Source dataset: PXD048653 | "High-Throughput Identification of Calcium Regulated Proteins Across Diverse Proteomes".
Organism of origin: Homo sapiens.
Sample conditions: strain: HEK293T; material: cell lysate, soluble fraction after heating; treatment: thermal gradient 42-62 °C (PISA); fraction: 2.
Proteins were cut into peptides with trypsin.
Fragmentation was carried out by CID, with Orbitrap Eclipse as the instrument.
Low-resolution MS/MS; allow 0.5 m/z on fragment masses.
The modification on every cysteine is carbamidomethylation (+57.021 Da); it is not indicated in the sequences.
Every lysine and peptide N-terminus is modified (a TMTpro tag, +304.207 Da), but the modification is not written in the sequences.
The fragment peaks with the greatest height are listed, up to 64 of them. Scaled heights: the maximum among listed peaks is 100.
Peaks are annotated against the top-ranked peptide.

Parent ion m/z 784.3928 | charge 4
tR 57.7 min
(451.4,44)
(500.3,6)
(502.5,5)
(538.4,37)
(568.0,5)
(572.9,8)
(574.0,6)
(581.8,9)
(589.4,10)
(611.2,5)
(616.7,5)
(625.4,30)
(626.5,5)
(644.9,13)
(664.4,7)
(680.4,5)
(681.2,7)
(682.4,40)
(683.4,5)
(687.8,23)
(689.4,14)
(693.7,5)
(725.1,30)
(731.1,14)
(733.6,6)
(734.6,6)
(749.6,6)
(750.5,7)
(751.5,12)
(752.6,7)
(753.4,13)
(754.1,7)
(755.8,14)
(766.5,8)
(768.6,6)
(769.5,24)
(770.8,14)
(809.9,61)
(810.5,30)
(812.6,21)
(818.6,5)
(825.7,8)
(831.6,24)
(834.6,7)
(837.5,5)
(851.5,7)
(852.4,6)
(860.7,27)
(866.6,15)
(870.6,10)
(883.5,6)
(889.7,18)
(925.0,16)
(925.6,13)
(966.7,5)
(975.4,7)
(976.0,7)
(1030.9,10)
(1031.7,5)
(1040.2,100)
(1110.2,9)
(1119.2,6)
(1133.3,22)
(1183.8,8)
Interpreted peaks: 451.4 y1; 538.4 y2; 625.4 y3; 682.4 y4; 769.5 y5; 870.6 y6; 500.3 b6++; 581.8 b7++; 689.4 b9++; 725.1 b10++; 753.4 b11++; 809.9 b12++; 860.7 b13++; 925.0 b14++; 1040.2 b16++; 1133.3 b17++; 1183.8 b18++; 664.4 y4-H2O; 751.5 y5-H2O; 766.5 b4-H2O; 851.5 b13-H2O++; 626.5 y3 13C; 683.4 y4 13C; 752.6 y5-H2O 13C
Putative peptide: VEHNQSYSQAGITETEWTSGSSK
Estimated probability: 99%
Mods: only the fixed ones
Chemical formula: C122[13C]14H210N32[15N]4O48
Monoisotopic mass: 3133.5449 Da
Backbone bonds with an ion: 15 of 22
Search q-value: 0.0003
Protein: Lamina-associated polypeptide 2, isoforms beta/gamma (TMPO, P42167)
Protein's organism: Homo sapiens
Precursor neutral mass: 3133.542 Da
Order taken from the database: V1-S6, S8-Q9, T15-E16